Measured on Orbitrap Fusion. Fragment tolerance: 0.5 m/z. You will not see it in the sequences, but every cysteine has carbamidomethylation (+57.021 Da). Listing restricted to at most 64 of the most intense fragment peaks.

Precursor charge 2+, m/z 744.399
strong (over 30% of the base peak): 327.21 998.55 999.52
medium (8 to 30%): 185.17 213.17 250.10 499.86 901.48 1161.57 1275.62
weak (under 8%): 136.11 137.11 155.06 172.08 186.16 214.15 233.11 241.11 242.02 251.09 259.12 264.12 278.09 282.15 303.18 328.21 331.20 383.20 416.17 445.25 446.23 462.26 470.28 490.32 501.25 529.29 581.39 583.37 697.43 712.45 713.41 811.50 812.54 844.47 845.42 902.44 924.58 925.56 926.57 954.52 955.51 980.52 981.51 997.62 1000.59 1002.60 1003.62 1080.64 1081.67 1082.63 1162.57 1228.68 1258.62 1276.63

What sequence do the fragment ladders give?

At charge 2+, a precursor m/z of 744.399 gives a neutral mass of 1486.783 Da.

y-ion ladder, read starting at the C-terminus, from H2O plus a proton (19.018):
y? 282.15: +263.13 = a gap, left open
y? 383.20: +101.05 = T
y? 470.28: +87.08 = S
y? 583.37: +113.09 = L/I
y? 697.43: +114.06 = N
y? 844.47: +147.04 = F
y? 901.48: +57.01 = G
y? 998.55: +97.07 = P
y? 1161.57: +163.02 = Y
y? 1275.62: +114.05 = N
Subtracting the last y ion from MH+: 212.17 = possibly D + P, or L/I + V

b fragments, read from the N-terminus, starting with one proton (1.007):
b2 213.17: +212.16 = possibly D + P, or L/I + V
b3 327.21: +114.04 = N
b4 490.32: +163.11 = Y

Sequence with mass gaps: <212.16>NYPGFNLST<263.13>. L stands for leucine or isoleucine, which have the same mass.

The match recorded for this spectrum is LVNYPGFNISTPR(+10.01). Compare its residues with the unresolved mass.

212.16 = LV (calculated 212.152)
263.13 = PR(+10.01) (calculated 263.162)
Calculated mass 1486.781 Da; observed 1486.783 Da.

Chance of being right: 99%
Peak assignments:
136.11 immonium Y
185.17 y1 or a2
213.17 b2
264.12 y2-H2O
282.15 y2
327.21 b3
383.20 y3
462.26 a4
470.28 y4
490.32 b4
499.86 y9^2
581.39 y10^2
583.37 y5
697.43 y6
844.47 y7
845.42 y7 iso1
901.48 y8
902.44 y8 iso1
980.52 y9-H2O
998.55 y9
999.52 y9 iso1
1161.57 y10
1162.57 y10 iso1
1258.62 y11-NH3
1275.62 y11
1276.63 y11 iso1